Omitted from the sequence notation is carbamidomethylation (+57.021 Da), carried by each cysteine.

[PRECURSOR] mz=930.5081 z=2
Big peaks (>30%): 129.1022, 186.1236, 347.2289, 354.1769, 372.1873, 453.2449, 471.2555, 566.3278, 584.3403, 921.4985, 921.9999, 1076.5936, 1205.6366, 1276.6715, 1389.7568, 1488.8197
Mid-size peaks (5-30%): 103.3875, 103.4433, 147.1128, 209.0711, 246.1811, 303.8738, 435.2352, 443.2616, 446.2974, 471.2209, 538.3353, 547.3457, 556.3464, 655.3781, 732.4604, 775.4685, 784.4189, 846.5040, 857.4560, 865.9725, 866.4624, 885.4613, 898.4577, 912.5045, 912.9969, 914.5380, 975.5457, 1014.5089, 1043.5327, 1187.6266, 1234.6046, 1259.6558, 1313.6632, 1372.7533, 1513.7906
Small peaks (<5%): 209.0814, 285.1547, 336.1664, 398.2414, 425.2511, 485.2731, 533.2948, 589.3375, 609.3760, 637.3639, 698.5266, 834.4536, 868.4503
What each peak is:
| m/z | ion |
|---|---|
| 147.1128 | y1+ |
| 246.1811 | y2+ |
| 347.2289 | y3+ |
| 446.2974 | y4+ |
| 547.3457 | y5+ |
| 732.4604 | y7+ |
| 846.5040 | y8+ |
| 975.5457 | y9+ |
| 1076.5936 | y10+ |
| 1205.6366 | y11+ |
| 1276.6715 | y12+ |
| 1389.7568 | y13+ |
| 1488.8197 | y14+ |
| 372.1873 | b4+ |
| 471.2555 | b5+ |
| 584.3403 | b6+ |
| 655.3781 | b7+ |
| 784.4189 | b8+ |
| 885.4613 | b9+ |
| 1014.5089 | b10+ |
| 1313.6632 | b13+ |
| 1513.7906 | b15+ |
| 857.4560 | b17++ |
| 129.1022 | y1-H2O+ |
| 1187.6266 | y11-H2O+ |
| 1259.6558 | y12-NH3+ |
| 354.1769 | b4-H2O+ |
| 453.2449 | b5-H2O+ |
| 566.3278 | b6-H2O+ |
| 637.3639 | b7-H2O+ |
| 443.2616 | a5+ |
| 556.3464 | a6+ |
| 921.4985 | precursor-H2O++ |
| 921.9999 | precursor-NH3++ |
| 186.1236 | int(GK) |
Likeliest peptide: EGGKVIAETENGKTVTVK 99%
Elemental formula: C79H138N22O29
Calculated mass: 1859.0000 Da
Explained intensity: 84%
Bond coverage: 13 of 17
Species: Homo sapiens
Order not fixed by the main ion series: E1-K4, G12-K13

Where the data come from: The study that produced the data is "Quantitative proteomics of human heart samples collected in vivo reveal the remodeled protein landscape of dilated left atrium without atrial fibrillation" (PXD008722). Origin (species): Homo sapiens. Sample details: material: right atrium biopsy; clinical group: mitral valve regurgitation; fraction: 6. The proteins had been digested by trypsin. The mass spectrometer used was Q Exactive, with HCD as the fragmentation method.